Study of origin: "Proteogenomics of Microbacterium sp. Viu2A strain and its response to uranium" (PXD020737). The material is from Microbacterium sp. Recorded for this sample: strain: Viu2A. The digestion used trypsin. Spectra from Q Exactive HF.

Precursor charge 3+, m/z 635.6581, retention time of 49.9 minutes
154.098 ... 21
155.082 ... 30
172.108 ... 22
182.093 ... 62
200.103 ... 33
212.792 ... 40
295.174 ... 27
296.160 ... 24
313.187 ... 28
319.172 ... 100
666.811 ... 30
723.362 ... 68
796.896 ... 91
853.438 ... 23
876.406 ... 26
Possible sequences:
1) QALFIANRDGQGVTDGSR [fairly high, 90%]
Elemental formula: C79H129N27O28
Calculated monoisotopic mass: 1903.9500 Da
Matched intensity: 85%
Bonds covered: 6 of 17
Residues whose order the peaks leave open: Q1-A2, A6-D9, G10-D15, G16-R18
Assigned peaks:
172.108: a2
182.093: b2-H2O
200.103: b2
295.174: b3-H2O
296.160: b3-NH3
313.187: b3
319.172: y3
666.811: y13++
723.362: y14++
796.896: y15++
853.438: y16++
876.406: y9